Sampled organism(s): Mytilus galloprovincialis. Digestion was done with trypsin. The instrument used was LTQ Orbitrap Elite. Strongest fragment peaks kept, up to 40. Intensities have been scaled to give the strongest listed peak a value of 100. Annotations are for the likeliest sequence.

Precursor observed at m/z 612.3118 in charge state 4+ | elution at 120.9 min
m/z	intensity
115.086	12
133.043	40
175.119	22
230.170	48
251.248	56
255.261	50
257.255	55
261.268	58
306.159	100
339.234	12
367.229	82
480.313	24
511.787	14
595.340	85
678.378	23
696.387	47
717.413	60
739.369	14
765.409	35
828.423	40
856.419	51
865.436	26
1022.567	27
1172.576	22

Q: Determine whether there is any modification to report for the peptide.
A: Yep: a TMT 6/10/11-plex tag on the N-terminus, carbamidomethylation on C5 and a TMT 6/10/11-plex tag on K13.

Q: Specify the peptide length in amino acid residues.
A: 16 residues in total.

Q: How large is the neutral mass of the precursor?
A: Computed: 2445.218 Da. Method: (m/z − 1.00728) × 4.

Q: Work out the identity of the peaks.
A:
133.043  imm(C(cam))
175.119  y1
230.170  intact tag
306.159  y2
339.234  a1
367.229  b1
480.313  b2
511.787  y6++
595.340  b3
678.378  b4-H2O
696.387  b4
717.413  int(DPFK(+229.16))
739.369  y10++
828.423  a5
856.419  b5
1022.567  y6

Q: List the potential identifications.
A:
- (+229.16)-HIDTC(+57.02)LPQDDPFK(+229.16)DMR, probability 0.99

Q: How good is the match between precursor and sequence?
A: Expected m/z 612.3119; deviation -0.2 ppm.

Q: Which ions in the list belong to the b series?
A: b1, b2, b3, b4 and b5.

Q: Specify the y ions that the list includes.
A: y1, y2, y6 and y10.

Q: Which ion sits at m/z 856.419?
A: m/z 856.419 is labelled b5, which refers to the first 5 residues (HIDTC), charge 1+.